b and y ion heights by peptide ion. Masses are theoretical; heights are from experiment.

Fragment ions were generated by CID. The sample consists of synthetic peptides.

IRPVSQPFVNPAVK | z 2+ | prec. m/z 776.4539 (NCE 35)
1138.64|1000 b10
1024.59|582 b9
681.40|469 b6
414.27|414 y4
1282.72|403 y12
703.40|365 b13++
1306.73|341 b12
1405.80|319 b13
871.50|294 y8
653.87|268 b12++
618.35|244 b11++
528.31|194 y5
569.82|187 b10++
925.53|174 b8
270.19|110 b2
512.80|73 b9++
466.31|69 b4
627.38|59 y6
246.18|59 y2
1086.59|59 y10
553.35|55 b5
463.27|50 b8++
641.86|31 y12++
719.91|24 y13++
389.73|23 b7++
317.22|22 y3
999.56|15 y9
367.25|8 b3
1235.69|7 b11
543.80|6 y10++
593.33|4 y11++
500.28|3 y9++
1185.66|3 y11
387.73|1 y7++
778.46|1 b7

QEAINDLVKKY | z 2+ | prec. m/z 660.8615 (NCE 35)
570.32|1000 b10++
310.18|397 y2
438.27|319 y3
879.49|291 y7
1063.61|286 y9
532.31|257 y9++
883.45|241 b8
537.34|210 y4
650.42|203 y5
442.23|192 b4
765.45|131 y6
596.83|130 y10++
992.58|117 y8
1139.64|100 b10
1011.55|94 b9
329.15|90 b3
784.38|87 b7
671.30|48 b6
258.11|47 b2
440.25|43 y7++
506.28|10 b9++
1192.66|8 y10

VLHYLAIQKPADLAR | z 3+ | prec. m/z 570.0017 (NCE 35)
642.36|1000 y6
748.42|971 y13++
679.89|666 y12++
598.36|254 y11++
938.55|241 b8
810.49|186 b7
541.82|184 y10++
350.22|181 b3
697.40|150 b6
359.24|149 y3
321.68|142 y6++
675.38|112 b12++
770.45|107 y7
506.30|87 y9++
474.27|83 y4
513.28|77 b4
626.37|72 b5
385.73|65 y7++
533.82|61 b9++
545.30|59 y5
804.96|49 y14++
898.51|36 y8
1066.64|28 b9
213.16|26 b2
617.87|25 b11++
767.44|22 b14++
175.12|15 y1
257.14|13 b4++
273.16|10 y5++
1195.72|8 y11
405.75|8 b7++
469.78|8 b8++
1082.63|7 y10
1011.59|7 y9
731.92|7 b13++
246.16|6 y2
582.35|4 b10++
349.21|1 b6++
175.61|1 b3++
1234.73|1 b11

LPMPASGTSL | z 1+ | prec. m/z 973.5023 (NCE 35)
632.33|1000 y7
763.37|202 y8
860.42|164 y9
842.41|119 b9
510.27|97 b5
755.38|89 b8
597.31|55 b6
464.24|47 y5
654.33|44 b7
439.24|19 b4
342.18|12 b3
535.27|7 y6
320.18|3 y3
377.20|2 y4

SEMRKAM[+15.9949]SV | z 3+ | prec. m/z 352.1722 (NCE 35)
419.72|1000 y7++
469.22|627 b8++
217.08|230 b2
484.24|107 y8++
425.70|92 b7++
118.09|62 y1
205.12|36 y2
316.66|32 b5++
352.15|19 y3
352.18|19 b6++
504.22|11 b4
423.19|9 y4
252.62|8 b4++
276.15|7 y5++
551.29|4 y5
703.36|4 b6
707.39|1 y6
354.20|1 y6++

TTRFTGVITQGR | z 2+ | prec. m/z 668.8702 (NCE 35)
978.54|1000 y9
831.47|615 y8
730.42|604 y7
876.49|584 b8
607.32|421 b5
574.33|396 y5
763.41|387 b7
461.25|350 y4
567.82|279 y10++
359.20|257 b3
977.54|249 b9
1162.62|240 b11
618.35|171 y11++
1105.60|156 b10
360.20|102 y3
506.27|74 b4
489.27|67 b9++
673.40|50 y6
232.14|37 y2
581.81|36 b11++
1134.64|34 y10
203.10|32 b2
438.75|29 b8++
553.30|26 b10++
382.21|24 b7++
664.34|14 b6
416.24|9 y8++
337.20|4 y6++

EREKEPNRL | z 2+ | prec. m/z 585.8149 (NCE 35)
521.29|1000 y8++
499.30|710 y4
520.27|677 b8++
672.33|281 b5
543.29|104 b4
756.44|103 y6
885.48|58 y7
286.15|56 b2
628.34|48 y5
415.19|43 b3
442.22|32 b7++
288.20|20 y2
883.43|9 b7

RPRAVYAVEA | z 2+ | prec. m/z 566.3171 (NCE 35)
521.79|1000 b9++
457.27|248 b8++
407.74|145 b7++
878.47|112 y8
254.16|93 b2
975.53|68 y9
372.22|48 b6++
814.47|34 b7
913.54|33 b8
410.26|21 b3
219.10|15 y2
580.37|14 b5
481.30|14 b4
552.27|13 y5
290.69|13 b5++
743.43|9 b6
318.17|7 y3
488.27|6 y9++
439.74|3 y8++
389.20|3 y4
651.33|2 y6
1042.58|1 b9

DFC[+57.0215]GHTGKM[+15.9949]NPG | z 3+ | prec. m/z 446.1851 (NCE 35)
537.73|1000 y10++
457.71|197 y9++
263.10|88 b2
423.13|40 b3
582.73|37 b10++
429.20|23 y8++
173.09|23 y2
617.21|22 b5
360.67|18 y7++
611.26|13 y11++
619.29|11 y6
720.33|9 y7
631.26|8 b11++
388.15|8 b7++
562.27|7 y5
359.63|7 b6++
525.71|6 b9++
480.15|2 b4
309.11|2 b5++
287.14|2 y3
903.38|2 b8
452.19|2 b8++
281.64|2 y5++
310.15|2 y6++
718.26|1 b6
857.39|1 y8
775.28|1 b7
914.41|1 y9
1050.41|1 b9

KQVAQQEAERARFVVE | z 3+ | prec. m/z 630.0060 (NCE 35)
880.46|1000 y15++
816.43|751 y14++
766.89|337 y13++
870.98|150 b15++
538.80|85 y9++
731.38|51 y12++
667.35|42 y11++
812.43|32 b7
438.76|29 y7++
603.32|23 y10++
620.33|20 b11++
821.44|18 b14++
720.40|10 y6
356.23|9 b3
257.16|8 b2
698.38|8 b12++
771.91|7 b13++
649.37|7 y5
247.13|7 y2
876.51|7 y7
1012.51|5 b9
493.27|5 y4
427.27|5 b4
503.28|4 y8++
555.32|3 b5
683.38|3 b6
442.24|2 b8++
342.20|2 b6++
584.81|2 b10++
325.19|2 y5++
1076.58|2 y9
346.20|1 y3
278.17|1 b5++
1005.55|1 y8
1333.69|1 y11
214.14|1 b4++

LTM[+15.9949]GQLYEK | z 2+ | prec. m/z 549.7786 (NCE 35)
884.42|1000 y7
493.24|768 y8++
442.71|736 y7++
737.38|662 y6
439.22|262 y3
215.14|196 b2
952.44|106 b8
276.16|101 y2
985.47|96 y8
660.34|83 b6
823.40|74 b7
680.36|49 y5
362.17|36 b3
419.20|29 b4
552.30|5 y4
369.20|1 y6++

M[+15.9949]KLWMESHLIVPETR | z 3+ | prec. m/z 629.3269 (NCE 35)
805.91|1000 b13++
805.92|1000 y13++
714.41|812 y6
601.33|697 y5
586.78|686 b9++
749.38|621 y12++
502.26|606 y4
276.14|450 b2
276.17|450 y2
692.86|441 b11++
530.24|420 b8++
526.30|366 y9++
827.50|293 y7
835.38|193 b6
389.22|161 b3
643.33|157 b10++
656.34|141 y11++
482.78|99 y8++
575.30|80 b4
590.82|75 y10++
856.43|68 b14++
869.97|58 y14++
922.42|57 b7
706.34|43 b5
1059.47|39 b8
741.39|37 b12++
1285.64|29 b10
1384.71|22 b11
251.63|21 y4++
405.21|20 y3
414.25|20 y7++
301.17|18 y5++
964.56|17 y8
195.11|16 b3++
1051.59|14 y9
1180.63|14 y10
418.20|10 b6++
288.15|10 b4++
1172.56|8 b9
353.67|7 b5++
1311.67|5 y11
203.11|2 y3++

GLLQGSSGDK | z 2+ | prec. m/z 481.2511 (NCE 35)
678.31|1000 y7
396.20|971 y8++
452.74|533 y9++
791.39|342 y8
469.28|199 b5
284.20|196 b3
815.39|154 b9
171.11|93 b2
147.11|74 y1
339.66|55 y7++
700.36|35 b8
643.34|19 b7
406.19|14 y4
262.14|11 y2
412.26|11 b4
247.12|9 y5++
493.23|7 y5
319.16|5 y3

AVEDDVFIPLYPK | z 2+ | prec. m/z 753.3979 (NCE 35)
617.37|1000 y5
889.43|582 b8
730.45|440 y6
877.52|417 y7
1262.63|232 b11
629.28|229 b6
668.35|172 y11++
776.35|124 b7
976.59|108 y8
1099.57|103 b10
530.21|94 b5
244.17|77 y2
717.88|70 y12++
407.23|70 y3
1091.61|54 y9
1335.68|47 y11
1206.64|44 y10
546.31|38 y9++
520.31|31 y4
1359.68|30 b12
415.18|27 b4
439.26|25 y7++
300.16|25 b3
986.48|22 b9